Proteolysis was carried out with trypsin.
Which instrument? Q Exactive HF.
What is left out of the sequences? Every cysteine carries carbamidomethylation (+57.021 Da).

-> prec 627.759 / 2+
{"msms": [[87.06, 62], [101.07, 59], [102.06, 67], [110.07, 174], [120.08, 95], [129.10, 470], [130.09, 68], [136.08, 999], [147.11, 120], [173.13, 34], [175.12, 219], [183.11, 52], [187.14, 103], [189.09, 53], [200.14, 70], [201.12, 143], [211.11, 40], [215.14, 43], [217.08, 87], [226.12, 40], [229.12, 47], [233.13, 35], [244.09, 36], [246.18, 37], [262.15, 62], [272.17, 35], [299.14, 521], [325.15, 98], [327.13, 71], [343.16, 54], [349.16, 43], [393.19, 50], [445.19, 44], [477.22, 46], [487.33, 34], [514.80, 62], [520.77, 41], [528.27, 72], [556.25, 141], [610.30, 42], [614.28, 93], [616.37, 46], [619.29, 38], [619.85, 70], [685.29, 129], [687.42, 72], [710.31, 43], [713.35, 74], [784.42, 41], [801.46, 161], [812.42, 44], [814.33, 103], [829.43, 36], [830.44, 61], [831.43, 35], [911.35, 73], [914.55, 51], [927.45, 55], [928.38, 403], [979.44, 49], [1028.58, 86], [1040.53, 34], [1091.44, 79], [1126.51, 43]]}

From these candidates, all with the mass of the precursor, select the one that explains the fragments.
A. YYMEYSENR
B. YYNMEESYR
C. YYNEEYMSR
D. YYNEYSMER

C, YYNEEYMSR. Matched b and y fragment ions: 4 for A, 5 for B, 9 for C and 6 for D.

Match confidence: 99%
Ion assignments: y1 at 175.12; y2 at 262.15; y3 at 393.19; y4 at 556.25; y5 at 685.29; y6 at 814.33; y7 at 928.38; y8 at 1091.44; b2 at 327.13; y7-17 at 911.35; a2 at 299.14; int(NE) at 244.09; imm(N) at 87.06; imm(E) at 102.06; imm(Y) at 136.08